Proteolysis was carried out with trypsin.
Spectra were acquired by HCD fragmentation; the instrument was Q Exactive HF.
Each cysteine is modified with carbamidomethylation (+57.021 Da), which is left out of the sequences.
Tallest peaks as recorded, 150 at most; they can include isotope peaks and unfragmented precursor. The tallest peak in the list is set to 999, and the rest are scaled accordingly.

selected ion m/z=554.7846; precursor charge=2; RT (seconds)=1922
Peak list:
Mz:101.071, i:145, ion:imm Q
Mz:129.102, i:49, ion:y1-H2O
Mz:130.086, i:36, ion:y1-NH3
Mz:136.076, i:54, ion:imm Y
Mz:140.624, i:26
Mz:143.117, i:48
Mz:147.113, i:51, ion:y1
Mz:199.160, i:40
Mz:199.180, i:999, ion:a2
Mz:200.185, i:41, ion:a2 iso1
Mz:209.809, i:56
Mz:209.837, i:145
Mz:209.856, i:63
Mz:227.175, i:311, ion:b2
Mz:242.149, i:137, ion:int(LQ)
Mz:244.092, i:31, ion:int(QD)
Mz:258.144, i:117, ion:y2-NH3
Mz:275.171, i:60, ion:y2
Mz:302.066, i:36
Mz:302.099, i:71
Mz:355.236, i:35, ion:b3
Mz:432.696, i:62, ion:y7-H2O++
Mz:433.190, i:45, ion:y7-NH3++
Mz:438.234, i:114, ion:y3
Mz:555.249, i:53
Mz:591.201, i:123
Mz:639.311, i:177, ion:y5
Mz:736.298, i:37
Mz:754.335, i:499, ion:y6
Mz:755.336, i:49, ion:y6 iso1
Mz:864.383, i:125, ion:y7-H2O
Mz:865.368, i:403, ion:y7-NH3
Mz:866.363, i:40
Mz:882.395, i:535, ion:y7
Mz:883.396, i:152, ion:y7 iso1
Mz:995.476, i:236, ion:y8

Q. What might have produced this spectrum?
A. ILQDSNYQK
Conf.: almost certain, 99%

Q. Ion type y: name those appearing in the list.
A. y1, y2, y3, y5, y6, y7 and y8.

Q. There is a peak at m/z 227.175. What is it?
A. The peak at m/z 227.175 belongs to b2, i.e. the first 2 residues (IL), charge 1+.

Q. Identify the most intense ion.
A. m/z 199.180 is due to a2, that is, the first 2 residues (IL), charge 1+, minus CO.

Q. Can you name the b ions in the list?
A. b2 and b3.